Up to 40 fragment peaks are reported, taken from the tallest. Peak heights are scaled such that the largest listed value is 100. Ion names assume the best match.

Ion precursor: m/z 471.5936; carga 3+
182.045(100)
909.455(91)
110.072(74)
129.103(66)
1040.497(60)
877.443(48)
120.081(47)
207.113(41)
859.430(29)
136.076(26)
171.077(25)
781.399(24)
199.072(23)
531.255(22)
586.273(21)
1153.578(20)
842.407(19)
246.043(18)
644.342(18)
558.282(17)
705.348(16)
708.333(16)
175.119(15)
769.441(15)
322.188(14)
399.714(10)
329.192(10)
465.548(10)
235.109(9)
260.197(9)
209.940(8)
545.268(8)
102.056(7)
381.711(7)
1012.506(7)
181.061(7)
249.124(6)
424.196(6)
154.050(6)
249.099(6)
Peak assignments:
260.197,y2 +LK
769.441,y6
531.255,b5
644.342,b6 +L
781.399,b7 +H
909.455,b8 +Q
1040.497,b9 +M
1153.578,b10 +L
129.103,y1-H2O
1012.506,a9
102.056,immonium E
110.072,immonium H
Peptide call: RSASELHQMLLK
Confidence: confident, 99%
Theoretical neutral mass: 1411.7606 Da
Precursor error: -1.1 ppm
Matched intensity: 42%
Taxon: Bacillus subtilis
Measured neutral mass: 1411.759 Da
Residues the ladder does not order: R1-E5, L11-K12

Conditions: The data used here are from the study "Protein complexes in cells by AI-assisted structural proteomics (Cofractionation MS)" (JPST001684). Species sampled: Bacillus subtilis subsp. subtilis str. 168. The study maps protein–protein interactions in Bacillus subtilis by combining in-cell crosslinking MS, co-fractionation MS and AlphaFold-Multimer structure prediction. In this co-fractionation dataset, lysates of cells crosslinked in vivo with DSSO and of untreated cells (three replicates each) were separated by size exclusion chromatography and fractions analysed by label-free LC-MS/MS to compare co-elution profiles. Sample details: strain: 168. The digestion used trypsin. The measurements were made on Q Exactive.